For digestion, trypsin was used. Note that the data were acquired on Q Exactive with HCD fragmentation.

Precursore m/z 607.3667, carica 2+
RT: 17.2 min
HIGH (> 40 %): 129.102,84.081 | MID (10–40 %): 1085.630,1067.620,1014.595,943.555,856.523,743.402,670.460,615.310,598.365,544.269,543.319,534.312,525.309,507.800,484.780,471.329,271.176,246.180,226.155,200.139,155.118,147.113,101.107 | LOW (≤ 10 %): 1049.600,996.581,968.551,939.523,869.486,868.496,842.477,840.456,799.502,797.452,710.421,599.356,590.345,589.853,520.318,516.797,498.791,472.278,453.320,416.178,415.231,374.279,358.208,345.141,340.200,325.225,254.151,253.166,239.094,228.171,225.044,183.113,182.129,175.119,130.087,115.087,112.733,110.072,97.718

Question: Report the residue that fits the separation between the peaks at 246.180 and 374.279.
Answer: The two peaks differ by 128.099; this matches lysine (K), residue mass 128.095.

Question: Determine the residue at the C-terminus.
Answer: It is lysine (K).

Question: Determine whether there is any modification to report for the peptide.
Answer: No, nothing to report.

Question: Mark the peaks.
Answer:
mz,ion
84.081,K-NH3 immonium
101.107,a(1)
129.102,y(1)-H2O
130.087,y(1)-NH3
147.113,y(1)
182.129,b(2)-H2O
183.113,b(2)-NH3
200.139,b(2)
226.155,KP internal
228.171,y(2)-H2O
246.180,y(2)
253.166,b(3)-H2O
254.151,b(3)-NH3
271.176,b(3)
325.225,PKV internal
340.200,b(4)-H2O
345.141,ASGE internal
358.208,b(4)
374.279,y(3)
415.231,b(5)
453.320,y(4)-H2O
471.329,y(4)
472.278,y(9)++
484.780,b(10)++
498.791,y(10)-H2O++
507.800,y(10)++
525.309,b(11)-H2O++
534.312,b(11)++
543.319,y(11)++
544.269,b(6)
598.365,p-H2O++
615.310,b(7)
670.460,y(6)
743.402,b(8)
799.502,y(7)
840.456,b(9)
856.523,y(8)
943.555,y(9)
968.551,b(10)
996.581,y(10)-H2O
1014.595,y(10)
1049.600,b(11)-H2O
1067.620,b(11)
1085.630,y(11)

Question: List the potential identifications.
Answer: {"KAASGEAKPKVK": "secure"}